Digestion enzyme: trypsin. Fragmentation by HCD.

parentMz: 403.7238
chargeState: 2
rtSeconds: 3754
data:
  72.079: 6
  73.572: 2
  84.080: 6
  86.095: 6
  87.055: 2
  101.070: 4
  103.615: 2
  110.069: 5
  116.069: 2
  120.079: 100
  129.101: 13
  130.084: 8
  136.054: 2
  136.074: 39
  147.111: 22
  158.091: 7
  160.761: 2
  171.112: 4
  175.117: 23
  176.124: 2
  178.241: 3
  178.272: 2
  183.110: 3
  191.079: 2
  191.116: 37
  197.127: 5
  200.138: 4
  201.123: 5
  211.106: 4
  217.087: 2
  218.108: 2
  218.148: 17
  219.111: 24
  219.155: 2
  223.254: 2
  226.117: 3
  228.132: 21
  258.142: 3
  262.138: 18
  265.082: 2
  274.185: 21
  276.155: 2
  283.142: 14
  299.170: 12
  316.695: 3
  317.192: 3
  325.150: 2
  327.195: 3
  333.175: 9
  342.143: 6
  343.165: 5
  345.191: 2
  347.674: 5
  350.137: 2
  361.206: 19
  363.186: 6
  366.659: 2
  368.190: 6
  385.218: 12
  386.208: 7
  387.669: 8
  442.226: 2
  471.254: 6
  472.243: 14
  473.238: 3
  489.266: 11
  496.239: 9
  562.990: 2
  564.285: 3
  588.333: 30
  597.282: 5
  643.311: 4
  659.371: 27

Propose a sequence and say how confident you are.
* FAVQVDK | 99%

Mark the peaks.
mz,ion
72.079,immonium V
84.080,immonium K-NH3
101.070,immonium Q
120.079,immonium F
129.101,y1-H2O
130.084,y1-NH3
147.111,y1
171.112,internal AV
191.116,a2
200.138,internal VQ-CO
219.111,b2
228.132,internal VQ
262.138,y2
299.170,internal AVQ
361.206,y3
442.226,internal VQVD
471.254,y4-H2O
472.243,y4-NH3
489.266,y4
588.333,y5
643.311,b6-NH3
659.371,y6

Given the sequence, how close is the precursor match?
A theoretical m/z of 403.7240 puts the error at -0.4 ppm.